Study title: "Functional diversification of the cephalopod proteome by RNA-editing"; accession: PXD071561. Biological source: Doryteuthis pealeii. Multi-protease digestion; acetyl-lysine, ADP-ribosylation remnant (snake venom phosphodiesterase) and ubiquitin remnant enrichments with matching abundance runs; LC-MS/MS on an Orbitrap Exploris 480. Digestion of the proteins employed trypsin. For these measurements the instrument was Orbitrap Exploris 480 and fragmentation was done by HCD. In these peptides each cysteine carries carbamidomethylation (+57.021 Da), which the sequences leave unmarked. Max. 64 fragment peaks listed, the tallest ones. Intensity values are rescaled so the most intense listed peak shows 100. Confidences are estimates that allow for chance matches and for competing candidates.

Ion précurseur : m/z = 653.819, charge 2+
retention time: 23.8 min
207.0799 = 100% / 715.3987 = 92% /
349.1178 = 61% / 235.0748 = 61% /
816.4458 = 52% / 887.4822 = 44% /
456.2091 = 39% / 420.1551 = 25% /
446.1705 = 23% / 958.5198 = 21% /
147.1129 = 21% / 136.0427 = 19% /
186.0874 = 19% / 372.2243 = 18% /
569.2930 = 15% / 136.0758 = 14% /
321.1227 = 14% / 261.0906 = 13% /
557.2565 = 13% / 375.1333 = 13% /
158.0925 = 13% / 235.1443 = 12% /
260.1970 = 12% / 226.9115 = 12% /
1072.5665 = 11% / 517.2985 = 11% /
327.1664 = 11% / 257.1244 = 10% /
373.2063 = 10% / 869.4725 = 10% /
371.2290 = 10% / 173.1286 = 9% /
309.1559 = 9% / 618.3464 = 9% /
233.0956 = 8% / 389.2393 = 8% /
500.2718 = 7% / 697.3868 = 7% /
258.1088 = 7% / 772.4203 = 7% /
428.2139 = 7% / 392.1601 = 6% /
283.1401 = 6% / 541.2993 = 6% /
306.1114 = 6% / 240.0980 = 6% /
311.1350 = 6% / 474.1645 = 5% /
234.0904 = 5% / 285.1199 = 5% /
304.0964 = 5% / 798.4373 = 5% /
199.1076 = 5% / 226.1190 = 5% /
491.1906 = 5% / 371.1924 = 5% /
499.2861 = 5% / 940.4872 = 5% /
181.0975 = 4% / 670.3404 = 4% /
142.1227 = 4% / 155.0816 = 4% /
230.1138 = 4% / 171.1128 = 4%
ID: M(diox)ANAATPTQEIK [highly likely]
Formula: C53H91N15O21S
Explained intensity: 78%
Bond coverage: 10 of 11
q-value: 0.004
Protein match: Sodium/calcium exchanger regulatory protein 1 (C4N147)
Residues: 33-44
Measured neutral mass: 1305.623 Da
Annotated peaks: 136.0427 [a1], 147.1129 [y1], 158.0925 [int. AN-CO], 171.1128 [int. TP-CO], 181.0975 [int. TP-H2O], 186.0874 [int. AN], 199.1076 [int. TP], 207.0799 [a2], 230.1138 [int. TQ], 235.0748 [b2], 240.0980 [int. QE-H2O], 257.1244 [int. ANA], 258.1088 [int. QE], 260.1970 [y2], 309.1559 [int. PTQ-H2O], 321.1227 [a3], 327.1664 [int. PTQ], 349.1178 [b3], 371.1924 [int. QEI], 371.2290 [y3-H2O], 389.2393 [y3], 392.1601 [a4], 420.1551 [b4], 428.2139 [int. TPTQ], 456.2091 [int. PTQE], 474.1645 [b5-NH3], 491.1906 [b5], 499.2861 [y4-H2O], 500.2718 [y4-NH3], 517.2985 [y4], 569.2930 [int. PTQEI], 618.3464 [y5], 697.3868 [y6-H2O], 715.3987 [y6], 798.4373 [y7-H2O], 816.4458 [y7], 869.4725 [y8-H2O], 887.4822 [y8], 958.5198 [y9], 1072.5665 [y10]